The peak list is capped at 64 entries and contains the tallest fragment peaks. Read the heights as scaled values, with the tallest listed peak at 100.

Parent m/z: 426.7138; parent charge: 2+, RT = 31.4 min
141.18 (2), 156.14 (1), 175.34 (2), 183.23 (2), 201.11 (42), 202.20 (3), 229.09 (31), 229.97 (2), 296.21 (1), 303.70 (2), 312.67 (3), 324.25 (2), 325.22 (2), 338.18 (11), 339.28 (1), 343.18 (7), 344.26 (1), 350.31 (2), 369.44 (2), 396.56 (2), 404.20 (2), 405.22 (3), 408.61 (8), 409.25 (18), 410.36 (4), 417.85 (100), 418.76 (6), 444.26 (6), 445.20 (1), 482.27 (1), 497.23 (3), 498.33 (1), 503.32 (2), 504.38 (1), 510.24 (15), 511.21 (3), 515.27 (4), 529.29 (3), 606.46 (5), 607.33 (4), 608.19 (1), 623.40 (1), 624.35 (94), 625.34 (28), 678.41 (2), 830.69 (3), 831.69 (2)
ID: DINTAYR
Certainty: firm
Alternatives: n/a
Chemical formula: C36H57N11O13; Mass error: -0.8 ppm; Share of listed intensity explained: 85%; Protein match: Putative aldehyde dehydrogenase AldA (HNR31_001308, A0A7W0BY09); Taxon: Thermaerobacillus caldiproteolyticus; Precursor neutral mass: 851.413 Da; Order not shown by the fragments: D1-I2
Peak assignments: y2 = 338.18; y3 = 409.25; y4 = 510.24; y5 = 624.35; y5++ = 312.67; b2 = 229.09; b3 = 343.18; b4 = 444.26; b5 = 515.27; b6 = 678.41; y5-H2O = 606.46; y5-H2O++ = 303.70; b5-H2O = 497.23; a2 = 201.11; prec-H2O++ = 417.85; y3 iso1 = 410.36; b4 iso1 = 445.20; y4 iso1 = 511.21; y5 iso1 = 625.34

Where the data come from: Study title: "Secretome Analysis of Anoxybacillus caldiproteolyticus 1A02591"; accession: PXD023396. Sample from Thermaerobacillus caldiproteolyticus. The enzyme used for digestion was trypsin. The mass spectrometer used was LTQ Orbitrap Elite, with CID as the fragmentation method. Expect fragment mass errors of up to 0.5 m/z.